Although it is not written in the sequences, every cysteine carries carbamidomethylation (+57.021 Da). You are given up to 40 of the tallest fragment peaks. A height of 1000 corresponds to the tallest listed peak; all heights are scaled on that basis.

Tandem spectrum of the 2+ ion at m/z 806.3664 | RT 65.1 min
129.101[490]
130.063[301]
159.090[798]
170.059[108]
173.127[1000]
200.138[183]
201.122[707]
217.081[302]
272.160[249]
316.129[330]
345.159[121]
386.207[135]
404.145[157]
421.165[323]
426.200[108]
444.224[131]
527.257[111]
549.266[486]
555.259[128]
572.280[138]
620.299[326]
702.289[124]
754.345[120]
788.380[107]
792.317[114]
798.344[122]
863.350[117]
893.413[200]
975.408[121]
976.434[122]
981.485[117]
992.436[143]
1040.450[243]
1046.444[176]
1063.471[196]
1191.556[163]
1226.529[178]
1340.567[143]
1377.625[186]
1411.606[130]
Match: SLANWM[Oxidation]CLAKWES
Match confidence: 0.99
Alternatives: none
PTMs: oxidation on M6 | Chemical formula: C71H106N18O21S2 | Precursor mass error: -2.4 ppm | Bonds covered: 9 of 12
Annotated peaks: 159.09 immonium W | 173.13 a2+ | 200.14 int(AK) | 201.12 b2+ | 217.08 y2-H2O+ | 272.16 b3+ | 316.13 int(WE) | 345.16 int(CLA) | 386.21 b4+ | 421.17 y3+ | 444.22 int(KWE) | 549.27 y4+ | 555.26 b5-NH3+ | 572.28 b5+ | 620.30 y5+ | 702.29 b6-NH3+ | 754.35 y12-NH3++ | 893.41 y7+ | 975.41 b8-NH3+ | 992.44 b8+ | 1040.45 y8+ | 1046.44 b9-NH3+ | 1063.47 b9+ | 1191.56 b10+ | 1226.53 y9+ | 1340.57 y10+ | 1377.63 b11+ | 1411.61 y11+

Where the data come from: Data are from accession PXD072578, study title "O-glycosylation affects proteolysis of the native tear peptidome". The sample comes from Homo sapiens. Take into account that no protease digestion was applied to these peptides. The spectra come from Orbitrap Eclipse, and fragmentation was by HCD.